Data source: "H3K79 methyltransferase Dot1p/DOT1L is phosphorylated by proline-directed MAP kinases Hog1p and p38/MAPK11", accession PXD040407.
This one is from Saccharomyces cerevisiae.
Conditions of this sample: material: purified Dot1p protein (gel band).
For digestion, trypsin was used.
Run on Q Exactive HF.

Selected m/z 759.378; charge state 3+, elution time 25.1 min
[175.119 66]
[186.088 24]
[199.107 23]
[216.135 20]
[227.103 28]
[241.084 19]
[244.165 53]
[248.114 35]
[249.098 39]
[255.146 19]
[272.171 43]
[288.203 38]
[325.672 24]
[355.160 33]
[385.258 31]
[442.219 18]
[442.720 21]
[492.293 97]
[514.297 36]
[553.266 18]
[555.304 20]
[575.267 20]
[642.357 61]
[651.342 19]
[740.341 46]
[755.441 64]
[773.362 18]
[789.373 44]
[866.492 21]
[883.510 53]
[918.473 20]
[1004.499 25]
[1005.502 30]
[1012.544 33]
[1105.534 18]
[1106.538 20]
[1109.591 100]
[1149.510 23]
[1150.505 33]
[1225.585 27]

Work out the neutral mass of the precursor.
It is 2275.112 Da, since (m/z − 1.00728) × 3 gives that value.

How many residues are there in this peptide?
The peptide has 18 residues.

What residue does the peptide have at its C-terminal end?
It is arginine (R).

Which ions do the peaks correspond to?
1109.59 y9; 175.12 y1; 755.44 y6; 642.36 y5; 883.51 y7; 740.34 y12-NH3 2+; 272.17 y2; 249.10 b2-NH3; 514.30 y4; 248.11 b2-H2O; 355.16 internal-PEQ; 1012.54 y8; 1150.51 b9-NH3; 385.26 y3; 227.10 internal-EP; 1149.51 b9-H2O; 199.11 internal-EP-CO; 555.30 y9 2+; 575.27 b9-H2O 2+; 255.15 y2-NH3

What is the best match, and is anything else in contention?
QHKEKEEEEPEQLQELPR
ID confidence: 0.99

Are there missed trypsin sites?
The missed-cleavage count is 2, with no cut after K3 and K5.

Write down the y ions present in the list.
y1, y2, y3, y4, y5, y6, y7, y8 and y9.

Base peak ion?
m/z 1109.591: y9, the last 9 residues (PEQLQELPR), charge 1+.